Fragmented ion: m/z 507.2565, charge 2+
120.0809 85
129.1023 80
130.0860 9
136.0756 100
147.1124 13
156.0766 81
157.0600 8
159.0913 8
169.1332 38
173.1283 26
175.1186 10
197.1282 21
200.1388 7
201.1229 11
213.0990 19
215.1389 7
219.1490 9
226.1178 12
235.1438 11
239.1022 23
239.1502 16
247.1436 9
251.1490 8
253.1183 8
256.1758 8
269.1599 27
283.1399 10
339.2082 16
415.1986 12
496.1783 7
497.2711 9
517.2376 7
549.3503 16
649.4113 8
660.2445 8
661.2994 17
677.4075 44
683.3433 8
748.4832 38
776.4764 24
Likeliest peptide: SDKWIDIH, 0.95
Modifications: none
Calculated monoisotopic mass: 1012.4978 Da
Share of listed intensity explained: 17%
Backbone bonds with an ion: 4 of 7
Measured neutral mass: 1012.498 Da
Termini: one end was not made by the enzyme
Stretches of unproven order: S1-K3, I5-D6
Assigned peaks:
156.0766  y1+
159.0913  imm W
251.1490  y2-H2O+
269.1599  y2+
497.2711  y4+
517.2376  b4+
683.3433  y5+

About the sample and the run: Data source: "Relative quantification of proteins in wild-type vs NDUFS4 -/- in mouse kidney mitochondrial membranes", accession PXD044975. The origin of the sample is Mus musculus. Sample details: material: kidney mitochondrial membranes; genotype: wild type; health: healthy; time: age 4-5 weeks. Proteins were cut into peptides with trypsin. Data were collected with HCD fragmentation on Q Exactive HF.